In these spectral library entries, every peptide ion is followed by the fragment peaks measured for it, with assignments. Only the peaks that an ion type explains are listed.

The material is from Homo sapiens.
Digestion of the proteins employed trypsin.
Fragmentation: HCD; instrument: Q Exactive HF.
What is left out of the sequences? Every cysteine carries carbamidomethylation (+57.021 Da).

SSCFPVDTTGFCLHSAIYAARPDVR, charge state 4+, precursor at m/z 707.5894
{110.072, 87} = H immonium
{120.081, 338} = F immonium
{136.076, 258} = Y immonium
{169.134, 413} = internal PV-28
{175.119, 153} = y1
{197.129, 185} = internal PV
{274.188, 999} = y2
{312.156, 209} = internal PVD
{317.092, 171} = b3-18
{464.160, 103} = b4-18
{609.839, 77} = y11^2
{645.325, 62} = y17^3
{678.362, 135} = y12^2
{717.355, 191} = y19^3
{734.903, 77} = y13^2
{750.385, 98} = y20^3
{782.728, 351} = y21^3
{814.921, 143} = y14^2
{815.424, 161} = y14^2+i
{888.452, 95} = y15^2
{916.965, 292} = y16^2
{967.491, 203} = y17^2
{1018.015, 154} = y18^2
{1075.531, 332} = y19^2
Estimated probability: 99%

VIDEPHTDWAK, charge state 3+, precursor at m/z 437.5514
{102.056, 151} = E immonium
{110.072, 371} = H immonium
{129.102, 700} = y1-18
{130.087, 338} = y1-17
{147.113, 647} = y1
{159.092, 81} = W immonium
{185.165, 999} = a2
{200.139, 122} = y2-18
{201.124, 907} = y2-17
{213.160, 179} = b2
{218.150, 132} = y2
{379.187, 104} = y6^2
{404.230, 127} = y3
{418.706, 140} = y7-18^2
{427.712, 466} = y7^2
{451.195, 95} = internal PHTD
{606.290, 73} = y10^2
{620.304, 222} = y5
{739.351, 175} = y6-18
{757.365, 214} = y6
{854.415, 173} = y7
Estimated probability: 99%